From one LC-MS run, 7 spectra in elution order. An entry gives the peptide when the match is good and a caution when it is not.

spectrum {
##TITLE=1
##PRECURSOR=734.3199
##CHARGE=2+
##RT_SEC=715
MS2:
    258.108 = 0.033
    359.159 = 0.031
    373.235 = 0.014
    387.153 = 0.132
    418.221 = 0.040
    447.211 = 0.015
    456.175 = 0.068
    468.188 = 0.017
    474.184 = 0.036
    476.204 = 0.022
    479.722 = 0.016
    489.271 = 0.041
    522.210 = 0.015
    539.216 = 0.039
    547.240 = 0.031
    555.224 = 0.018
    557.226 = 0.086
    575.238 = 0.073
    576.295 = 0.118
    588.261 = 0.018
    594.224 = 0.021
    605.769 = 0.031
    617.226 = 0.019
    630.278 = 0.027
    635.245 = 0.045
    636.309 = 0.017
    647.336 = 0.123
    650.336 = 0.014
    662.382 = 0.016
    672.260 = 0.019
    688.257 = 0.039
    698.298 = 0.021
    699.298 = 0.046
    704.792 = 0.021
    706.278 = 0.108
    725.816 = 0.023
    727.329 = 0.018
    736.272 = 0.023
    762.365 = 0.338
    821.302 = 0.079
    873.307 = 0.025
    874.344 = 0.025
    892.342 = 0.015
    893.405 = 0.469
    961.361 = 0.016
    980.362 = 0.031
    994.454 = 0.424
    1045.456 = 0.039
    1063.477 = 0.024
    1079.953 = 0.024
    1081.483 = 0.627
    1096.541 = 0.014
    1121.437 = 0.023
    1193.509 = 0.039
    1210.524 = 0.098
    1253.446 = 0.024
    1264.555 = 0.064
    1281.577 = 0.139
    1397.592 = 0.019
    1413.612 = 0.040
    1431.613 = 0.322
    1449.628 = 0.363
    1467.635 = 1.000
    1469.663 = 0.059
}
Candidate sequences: {"ADAESTMDASAAEAK": "99%"}
Annotated peaks:
  258.108 b3+
  359.159 a4+
  387.153 b4+
  447.211 y9++
  456.175 b5-H2O+
  474.184 b5+
  489.271 y5+
  547.240 a6+
  557.226 b6-H2O+
  575.238 b6+
  576.295 y6+
  605.769 y12++
  647.336 y7+
  688.257 b7-H2O+
  706.278 b7+
  725.816 p-NH3++
  762.365 y8+
  821.302 b8+
  892.342 b9+
  893.405 y9+
  961.361 b10-H2O+
  994.454 y10+
  1063.477 y11-H2O+
  1081.483 y11+
  1121.437 b12+
  1193.509 y12-NH3+
  1210.524 y12+
  1264.555 y13-NH3+
  1281.577 y13+
  1467.635 p+

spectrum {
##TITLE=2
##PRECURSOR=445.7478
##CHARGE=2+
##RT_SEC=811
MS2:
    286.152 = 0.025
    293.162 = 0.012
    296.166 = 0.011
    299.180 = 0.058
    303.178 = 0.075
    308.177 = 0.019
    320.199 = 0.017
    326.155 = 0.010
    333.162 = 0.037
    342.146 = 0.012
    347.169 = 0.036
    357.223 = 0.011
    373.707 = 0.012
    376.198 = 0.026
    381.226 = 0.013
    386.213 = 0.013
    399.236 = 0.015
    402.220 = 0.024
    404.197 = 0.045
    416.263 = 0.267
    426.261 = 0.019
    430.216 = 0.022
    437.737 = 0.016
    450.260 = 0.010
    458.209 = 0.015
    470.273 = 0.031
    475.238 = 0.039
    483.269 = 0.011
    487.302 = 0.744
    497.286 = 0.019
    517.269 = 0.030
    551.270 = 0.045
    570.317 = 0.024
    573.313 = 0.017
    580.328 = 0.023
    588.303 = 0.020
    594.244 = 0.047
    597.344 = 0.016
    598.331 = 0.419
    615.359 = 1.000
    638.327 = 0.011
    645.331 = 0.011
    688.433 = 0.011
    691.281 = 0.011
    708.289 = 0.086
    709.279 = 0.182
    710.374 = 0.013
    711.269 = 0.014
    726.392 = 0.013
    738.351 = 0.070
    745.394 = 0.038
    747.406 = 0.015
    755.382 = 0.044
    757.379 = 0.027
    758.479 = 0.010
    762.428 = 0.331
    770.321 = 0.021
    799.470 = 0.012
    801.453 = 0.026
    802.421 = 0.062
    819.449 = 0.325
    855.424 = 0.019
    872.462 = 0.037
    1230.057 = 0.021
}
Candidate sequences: {"AGFQALQR": "99%"}
Annotated peaks:
  286.152 y2-NH3+
  303.178 y2+
  308.177 y5++
  376.198 a4+
  399.236 y3-NH3+
  404.197 b4+
  416.263 y3+
  458.209 b5-NH3+
  470.273 y4-NH3+
  475.238 b5+
  487.302 y4+
  598.331 y5-NH3+
  615.359 y5+
  745.394 y6-NH3+
  762.428 y6+
  802.421 y7-NH3+
  819.449 y7+

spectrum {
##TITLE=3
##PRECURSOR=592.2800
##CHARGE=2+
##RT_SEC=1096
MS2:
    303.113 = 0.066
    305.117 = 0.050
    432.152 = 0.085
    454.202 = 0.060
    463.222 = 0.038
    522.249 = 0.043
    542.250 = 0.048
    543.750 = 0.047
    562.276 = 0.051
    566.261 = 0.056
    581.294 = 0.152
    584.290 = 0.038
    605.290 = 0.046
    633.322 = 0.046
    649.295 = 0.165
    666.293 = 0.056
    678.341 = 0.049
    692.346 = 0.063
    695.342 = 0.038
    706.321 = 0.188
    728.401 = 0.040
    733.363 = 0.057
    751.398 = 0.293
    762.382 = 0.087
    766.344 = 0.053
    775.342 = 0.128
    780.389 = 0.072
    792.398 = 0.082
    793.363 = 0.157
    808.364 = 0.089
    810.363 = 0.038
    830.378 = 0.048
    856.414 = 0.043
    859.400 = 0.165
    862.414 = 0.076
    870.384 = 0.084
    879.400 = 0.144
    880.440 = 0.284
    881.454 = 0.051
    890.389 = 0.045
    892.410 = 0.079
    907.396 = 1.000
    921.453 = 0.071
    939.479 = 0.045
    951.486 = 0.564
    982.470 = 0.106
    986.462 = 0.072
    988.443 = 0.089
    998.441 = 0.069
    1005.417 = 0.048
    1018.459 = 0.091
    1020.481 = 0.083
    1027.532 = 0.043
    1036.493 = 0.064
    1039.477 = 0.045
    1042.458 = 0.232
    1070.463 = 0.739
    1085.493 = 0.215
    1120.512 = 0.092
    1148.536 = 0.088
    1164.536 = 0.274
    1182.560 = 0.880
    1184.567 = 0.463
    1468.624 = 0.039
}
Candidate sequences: {"C(+57.02)AAEGISEFAK via the M+1 peak": "65%"}
Annotated peaks:
  303.113 b3+
  432.152 b4+
  581.294 y5+
  751.398 y7+
  880.440 y8+
  951.486 y9+

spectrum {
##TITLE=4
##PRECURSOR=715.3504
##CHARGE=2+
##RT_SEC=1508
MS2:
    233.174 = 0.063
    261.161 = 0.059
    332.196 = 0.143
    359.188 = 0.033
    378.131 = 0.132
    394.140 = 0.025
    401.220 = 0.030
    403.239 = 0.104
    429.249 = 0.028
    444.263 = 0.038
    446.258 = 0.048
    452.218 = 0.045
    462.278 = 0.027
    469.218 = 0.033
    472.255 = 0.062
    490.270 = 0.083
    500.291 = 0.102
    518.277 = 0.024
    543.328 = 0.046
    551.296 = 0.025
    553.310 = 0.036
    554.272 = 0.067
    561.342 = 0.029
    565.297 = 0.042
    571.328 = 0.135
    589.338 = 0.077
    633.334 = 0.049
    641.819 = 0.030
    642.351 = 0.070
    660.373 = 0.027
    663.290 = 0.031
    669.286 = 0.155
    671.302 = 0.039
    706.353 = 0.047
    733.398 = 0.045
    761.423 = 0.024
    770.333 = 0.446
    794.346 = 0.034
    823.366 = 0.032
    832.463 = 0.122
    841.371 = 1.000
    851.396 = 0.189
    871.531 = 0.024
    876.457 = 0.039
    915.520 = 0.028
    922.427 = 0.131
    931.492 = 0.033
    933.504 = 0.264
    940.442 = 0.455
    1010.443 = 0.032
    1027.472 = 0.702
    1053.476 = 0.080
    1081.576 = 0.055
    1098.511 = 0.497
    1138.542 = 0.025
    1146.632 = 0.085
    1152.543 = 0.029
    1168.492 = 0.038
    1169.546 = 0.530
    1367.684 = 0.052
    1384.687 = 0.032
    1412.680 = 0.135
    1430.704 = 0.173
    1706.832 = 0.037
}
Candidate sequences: {"FLAASVATDYDTR": "99%"}
Annotated peaks:
  261.161 b2+
  332.196 b3+
  403.239 b4+
  472.255 b5-H2O+
  490.270 b5+
  561.342 a6+
  571.328 b6-H2O+
  589.338 b6+
  641.819 y12++
  660.373 b7+
  669.286 y5+
  706.353 p-H2O++
  761.423 b8+
  770.333 y6+
  823.366 y7-H2O+
  841.371 y7+
  876.457 b9+
  922.427 y8-H2O+
  940.442 y8+
  1010.443 y9-NH3+
  1027.472 y9+
  1098.511 y10+
  1169.546 y11+

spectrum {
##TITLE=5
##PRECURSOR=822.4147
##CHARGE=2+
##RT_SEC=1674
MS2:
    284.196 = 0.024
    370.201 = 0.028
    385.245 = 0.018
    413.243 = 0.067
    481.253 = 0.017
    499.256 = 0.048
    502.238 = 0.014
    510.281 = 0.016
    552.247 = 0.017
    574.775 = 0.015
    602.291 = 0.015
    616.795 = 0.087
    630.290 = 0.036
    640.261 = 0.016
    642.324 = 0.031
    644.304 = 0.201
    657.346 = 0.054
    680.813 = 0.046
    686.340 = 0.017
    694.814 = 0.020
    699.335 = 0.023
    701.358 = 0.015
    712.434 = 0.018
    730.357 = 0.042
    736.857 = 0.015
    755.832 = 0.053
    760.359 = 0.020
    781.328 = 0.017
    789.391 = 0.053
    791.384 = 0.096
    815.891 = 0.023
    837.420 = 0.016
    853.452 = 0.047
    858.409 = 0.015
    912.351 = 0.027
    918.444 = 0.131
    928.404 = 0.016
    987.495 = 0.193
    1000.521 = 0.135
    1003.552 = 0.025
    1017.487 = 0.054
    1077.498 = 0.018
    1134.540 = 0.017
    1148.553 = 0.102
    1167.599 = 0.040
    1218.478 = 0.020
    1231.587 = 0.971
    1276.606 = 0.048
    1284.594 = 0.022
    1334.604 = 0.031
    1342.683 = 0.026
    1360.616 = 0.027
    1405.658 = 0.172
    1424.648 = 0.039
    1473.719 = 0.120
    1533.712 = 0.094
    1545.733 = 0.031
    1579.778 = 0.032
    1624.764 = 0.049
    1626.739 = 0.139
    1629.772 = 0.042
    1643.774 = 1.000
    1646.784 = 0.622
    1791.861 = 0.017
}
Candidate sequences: {"AVLEPM(+15.99)PVFPENRE": "98%"}
Annotated peaks:
  284.196 b3+
  385.245 a4+
  413.243 b4+
  644.304 y5+
  680.813 y11++
  791.384 y6+
  853.452 b8+
  987.495 y8+
  1000.521 b9+
  1134.540 y9+
  1231.587 y10+
  1360.616 y11+
  1473.719 y12+

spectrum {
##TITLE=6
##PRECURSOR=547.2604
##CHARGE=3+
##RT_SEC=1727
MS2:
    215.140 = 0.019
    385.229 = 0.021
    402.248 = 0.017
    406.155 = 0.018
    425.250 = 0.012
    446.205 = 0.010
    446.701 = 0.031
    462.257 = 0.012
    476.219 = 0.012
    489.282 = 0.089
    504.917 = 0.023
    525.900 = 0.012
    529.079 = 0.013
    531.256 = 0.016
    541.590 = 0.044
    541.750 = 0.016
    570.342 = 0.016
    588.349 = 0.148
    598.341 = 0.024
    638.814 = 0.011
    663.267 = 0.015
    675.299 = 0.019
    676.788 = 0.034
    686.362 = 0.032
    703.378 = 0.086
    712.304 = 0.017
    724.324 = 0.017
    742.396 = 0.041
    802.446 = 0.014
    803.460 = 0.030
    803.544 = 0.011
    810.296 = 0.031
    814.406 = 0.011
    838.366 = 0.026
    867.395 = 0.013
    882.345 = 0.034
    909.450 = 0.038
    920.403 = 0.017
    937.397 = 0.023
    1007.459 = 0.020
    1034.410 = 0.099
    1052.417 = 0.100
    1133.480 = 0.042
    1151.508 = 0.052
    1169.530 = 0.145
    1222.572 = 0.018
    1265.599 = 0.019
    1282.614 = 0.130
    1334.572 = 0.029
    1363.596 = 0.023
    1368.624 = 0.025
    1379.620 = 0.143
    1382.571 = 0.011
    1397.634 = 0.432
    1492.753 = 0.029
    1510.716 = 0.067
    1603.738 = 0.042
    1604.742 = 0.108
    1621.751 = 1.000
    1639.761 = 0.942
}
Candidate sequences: not identified

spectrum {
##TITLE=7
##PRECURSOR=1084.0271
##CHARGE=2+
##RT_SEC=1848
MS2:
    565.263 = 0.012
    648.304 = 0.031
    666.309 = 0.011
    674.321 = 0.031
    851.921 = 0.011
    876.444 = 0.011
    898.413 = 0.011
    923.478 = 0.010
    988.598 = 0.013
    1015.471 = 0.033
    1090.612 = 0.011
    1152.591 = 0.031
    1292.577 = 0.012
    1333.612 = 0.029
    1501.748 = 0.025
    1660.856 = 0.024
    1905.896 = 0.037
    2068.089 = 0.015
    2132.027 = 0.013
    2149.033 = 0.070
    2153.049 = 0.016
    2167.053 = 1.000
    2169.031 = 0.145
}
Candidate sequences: {"VYGSGTTPLYLSSTVN(+0.98)YDTK": "50%"}
Annotated peaks:
  565.263 b6+
  648.304 b7-H2O+
  666.309 b7+
  876.444 b9+
  1015.471 y9+
  1152.591 b11+
  1501.748 y13+
  2167.053 p+

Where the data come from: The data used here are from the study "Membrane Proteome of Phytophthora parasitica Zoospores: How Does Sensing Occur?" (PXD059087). organism=Phytophthora nicotianae. Experimental condition: material: zoospore flagella membrane fraction; time: zoospore stage; medium: V8 liquid medium, then 2% water agar for 7 days, zoospores released in water; extract: membrane-enriched (Mem-PER), SDS-PAGE gel band in-gel tryptic digest. The protease used was trypsin. MS used: timsTOF Pro.